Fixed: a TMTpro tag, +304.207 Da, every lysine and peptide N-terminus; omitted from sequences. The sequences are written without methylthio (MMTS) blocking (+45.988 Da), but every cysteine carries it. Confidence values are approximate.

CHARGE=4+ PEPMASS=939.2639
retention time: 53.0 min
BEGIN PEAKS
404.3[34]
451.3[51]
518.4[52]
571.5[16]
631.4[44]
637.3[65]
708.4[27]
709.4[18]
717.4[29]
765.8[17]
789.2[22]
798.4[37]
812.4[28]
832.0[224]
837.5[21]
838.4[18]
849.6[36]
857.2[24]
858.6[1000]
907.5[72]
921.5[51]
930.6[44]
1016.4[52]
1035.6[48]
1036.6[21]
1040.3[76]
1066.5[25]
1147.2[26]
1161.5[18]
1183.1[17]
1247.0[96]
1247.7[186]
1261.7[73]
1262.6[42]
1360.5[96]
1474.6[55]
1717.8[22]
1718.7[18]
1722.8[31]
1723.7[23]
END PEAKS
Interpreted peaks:
- 451.3: y1
- 518.4: y6^2
- 631.4: y8^2
- 637.3: y2
- 708.4: y3
- 832.0: b14^3
- 837.5: y4
- 857.2: b7^2
- 858.6: b15-NH3^3 or b15-H2O^3
- 1035.6: y6
- 1147.2: b12^2
- 1247.0: b14^2
- 1261.7: y8
- 1262.6: y8+i
- 1360.5: b16^2
Peptide call: AEVKKEDEPPEQAEPEPTEAWK (secure, 99%)
Mods: only the fixed ones; Theoretical neutral mass: 3753.0255 Da; Precursor mass error: +0.3 ppm; Explained intensity: 66%; Cleavages seen: 8 of 21; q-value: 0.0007; Protein match: Protein 4.1 (EPB41, P11171); Residues: 594-615

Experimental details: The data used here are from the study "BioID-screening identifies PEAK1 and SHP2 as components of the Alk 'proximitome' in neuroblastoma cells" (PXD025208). The sample is from Homo sapiens. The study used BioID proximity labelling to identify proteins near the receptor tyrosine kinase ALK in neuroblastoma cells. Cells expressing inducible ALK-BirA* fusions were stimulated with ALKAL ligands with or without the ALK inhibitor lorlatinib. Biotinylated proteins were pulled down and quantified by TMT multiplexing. The sample: strain: neuroblastoma cell line expressing inducible ALK-BirA*; material: cells; extract: streptavidin pull-down of biotinylated proteins. Protease used: trypsin. The instrument was Orbitrap Fusion Lumos, and the fragmentation method was CID. Expect fragment mass errors of up to 0.5 m/z.